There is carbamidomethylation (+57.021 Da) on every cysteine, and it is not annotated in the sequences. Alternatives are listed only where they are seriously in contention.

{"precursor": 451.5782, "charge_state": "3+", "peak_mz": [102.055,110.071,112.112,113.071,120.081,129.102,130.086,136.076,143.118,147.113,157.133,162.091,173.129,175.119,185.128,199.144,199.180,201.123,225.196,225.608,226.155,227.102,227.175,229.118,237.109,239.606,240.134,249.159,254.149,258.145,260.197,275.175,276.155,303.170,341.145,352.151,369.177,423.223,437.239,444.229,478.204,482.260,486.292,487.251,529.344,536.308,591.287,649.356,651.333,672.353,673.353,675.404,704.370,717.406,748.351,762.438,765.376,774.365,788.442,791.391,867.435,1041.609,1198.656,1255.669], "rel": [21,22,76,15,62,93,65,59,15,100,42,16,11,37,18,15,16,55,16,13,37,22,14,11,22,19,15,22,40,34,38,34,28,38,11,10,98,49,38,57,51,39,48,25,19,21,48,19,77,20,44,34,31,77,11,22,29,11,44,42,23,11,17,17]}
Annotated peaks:
y1 +K: 147.113
y2 +I: 260.197
y4 +PE: 486.292
y5 +Y: 649.356
y6 +L: 762.438
y11: 1255.669
b4: 341.145
b5 +H: 478.204
b5²⁺: 239.606
b6 +L: 591.287
b7 +L: 704.370
b8 +Y: 867.435
y1-H2O: 129.102
y1-NH3: 130.086
immonium E: 102.055
immonium H: 110.071
immonium Y: 136.076
Candidates: {"PGADHLLYPEIK": "99%"}
Modified residues: none
Elemental formula: C63H97N15O18
Calculated monoisotopic mass: 1351.7136 Da
Bond coverage: 8 of 11
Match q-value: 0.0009
Precursor neutral mass: 1351.713 Da
Stretches of unproven order: G2-D4, P9-E10

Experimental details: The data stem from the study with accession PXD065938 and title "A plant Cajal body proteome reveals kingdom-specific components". Origin (species): Nicotiana benthamiana. Recorded for this sample: material: leaf nuclear fractions and isolated Cajal bodies; extract: fluorescence-activated sorted nuclei and particles, crosslink reversed; method: label-free, Orbitrap Exploris 480, top20 HCD; pooled peak list. Proteins were digested with trypsin. Peaks come from MaxQuant's processed lists, in which most multiply charged fragments are given as 1+.